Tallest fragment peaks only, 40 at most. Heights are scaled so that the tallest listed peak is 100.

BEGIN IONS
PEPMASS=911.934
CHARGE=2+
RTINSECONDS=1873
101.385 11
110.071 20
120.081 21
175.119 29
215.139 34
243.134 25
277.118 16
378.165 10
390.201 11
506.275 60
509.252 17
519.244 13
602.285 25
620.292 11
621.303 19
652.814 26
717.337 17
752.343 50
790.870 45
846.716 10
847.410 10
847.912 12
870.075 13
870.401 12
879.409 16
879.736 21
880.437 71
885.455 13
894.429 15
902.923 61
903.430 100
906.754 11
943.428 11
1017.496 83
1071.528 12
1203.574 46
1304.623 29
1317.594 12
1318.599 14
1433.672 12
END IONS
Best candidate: EIFETWHKMDSMIR (firm)
Formula: C81H123N21O23S2; Backbone bonds with an ion: 11 of 13; Protein match: L-threonine 3-dehydrogenase (tdh, B2UMC7); Location: 293-306; Measured neutral mass: 1821.853 Da
Fragment assignments: 110.071 immonium H; 120.081 immonium F; 175.119 y1; 215.139 a2; 243.134 b2; 277.118 internal FE; 378.165 internal FET; 390.201 b3; 506.275 y4; 509.252 y8++; 519.244 b4; 620.292 b5; 621.303 y5; 652.814 y10++; 717.337 y11++; 752.343 y6; 790.870 y12++; 847.410 y13++; 847.912 y13++ M+1; 880.437 y7; 902.923 precursor-H2O++; 903.430 precursor-H2O++ M+1; 943.428 b7; 1017.496 y8; 1071.528 b8; 1203.574 y9; 1304.623 y10; 1317.594 b10; 1318.599 b10 M+1; 1433.672 y11

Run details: Species: Akkermansia muciniphila ATCC BAA-835. Recorded for this sample: strain: MucT (ATCC BAA-835); material: cells; medium: basal medium; treatment: vehicle control; time: 21 h. The protease here was trypsin. Instrument: Orbitrap Exploris 480, HCD.